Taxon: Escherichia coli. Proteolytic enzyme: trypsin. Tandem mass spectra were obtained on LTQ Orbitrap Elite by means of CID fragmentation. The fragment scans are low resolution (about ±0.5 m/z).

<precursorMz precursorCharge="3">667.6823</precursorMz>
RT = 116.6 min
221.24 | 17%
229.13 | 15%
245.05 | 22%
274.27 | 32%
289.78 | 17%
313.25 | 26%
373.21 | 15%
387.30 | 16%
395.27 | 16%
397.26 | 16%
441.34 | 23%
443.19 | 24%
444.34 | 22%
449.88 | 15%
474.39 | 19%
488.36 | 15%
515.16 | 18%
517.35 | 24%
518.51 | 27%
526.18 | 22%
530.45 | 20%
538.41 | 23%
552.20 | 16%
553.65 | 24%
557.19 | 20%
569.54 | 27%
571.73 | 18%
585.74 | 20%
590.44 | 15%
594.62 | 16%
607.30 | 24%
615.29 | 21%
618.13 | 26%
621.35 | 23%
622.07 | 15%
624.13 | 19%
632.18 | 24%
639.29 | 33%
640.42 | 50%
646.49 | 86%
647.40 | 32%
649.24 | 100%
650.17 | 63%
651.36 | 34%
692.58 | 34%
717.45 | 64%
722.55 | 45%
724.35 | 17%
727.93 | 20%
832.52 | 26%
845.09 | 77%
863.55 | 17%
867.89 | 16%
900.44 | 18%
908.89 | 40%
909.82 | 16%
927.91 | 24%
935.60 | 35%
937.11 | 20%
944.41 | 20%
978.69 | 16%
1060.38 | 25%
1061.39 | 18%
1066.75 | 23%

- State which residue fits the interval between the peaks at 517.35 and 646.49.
  Peak-to-peak difference 129.14; matches glutamate (E), residue mass 129.04.

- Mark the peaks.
    517.35 y5
  646.49 y6 +E
  717.45 y7 +A
  978.69 y9 +FN
  538.41 y10++ +P
  845.09 y15++
  908.89 y16++ +Q
  944.41 y17++ +A
  313.25 b3 +LAQ
  557.19 b5 +ML
  585.74 b10++
  927.91 b17++
  647.40 y6 13C

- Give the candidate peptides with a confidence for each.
  LAQMLMHTPFNAEGIVTK (99%)

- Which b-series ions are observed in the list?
  b3, b5, b10 and b17.

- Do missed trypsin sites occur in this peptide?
  None.